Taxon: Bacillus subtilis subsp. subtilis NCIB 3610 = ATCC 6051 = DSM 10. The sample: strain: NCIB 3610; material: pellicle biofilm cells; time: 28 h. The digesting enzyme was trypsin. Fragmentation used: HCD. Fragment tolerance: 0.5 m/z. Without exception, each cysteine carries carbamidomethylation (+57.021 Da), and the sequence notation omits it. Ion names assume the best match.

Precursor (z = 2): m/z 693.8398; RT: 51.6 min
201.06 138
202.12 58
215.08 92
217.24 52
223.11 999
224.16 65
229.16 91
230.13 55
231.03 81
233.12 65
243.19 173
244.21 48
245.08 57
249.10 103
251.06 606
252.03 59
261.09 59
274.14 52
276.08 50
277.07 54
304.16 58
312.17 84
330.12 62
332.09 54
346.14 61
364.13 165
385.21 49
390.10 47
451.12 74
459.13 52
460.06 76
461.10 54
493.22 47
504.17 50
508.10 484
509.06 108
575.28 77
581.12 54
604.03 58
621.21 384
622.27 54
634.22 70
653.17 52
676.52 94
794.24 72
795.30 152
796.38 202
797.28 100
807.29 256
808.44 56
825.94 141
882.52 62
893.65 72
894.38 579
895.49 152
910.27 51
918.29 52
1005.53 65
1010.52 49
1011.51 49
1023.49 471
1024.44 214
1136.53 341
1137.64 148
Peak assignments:
304.16,y2
451.12,y3
508.10,y4
621.21,y5
807.29,y6
894.38,y7
1023.49,y8
1136.53,y9
251.06,b2
364.13,b3
493.22,b4
233.12,b2-H2O
346.14,b3-H2O
918.29,b8-H2O
223.11,a2
509.06,y4 iso1
622.27,y5 iso1
808.44,y6 iso1
895.49,y7 iso1
1024.44,y8 iso1
1137.64,y9 iso1
Leading candidate: SYLESWIGFER [high]
Modified residues: none | Share of listed intensity explained: 62% | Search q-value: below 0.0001 | Protein: Polyketide synthase PksM (pksM, P40872) | Protein's organism: Bacillus subtilis | Measured neutral mass: 1385.665 Da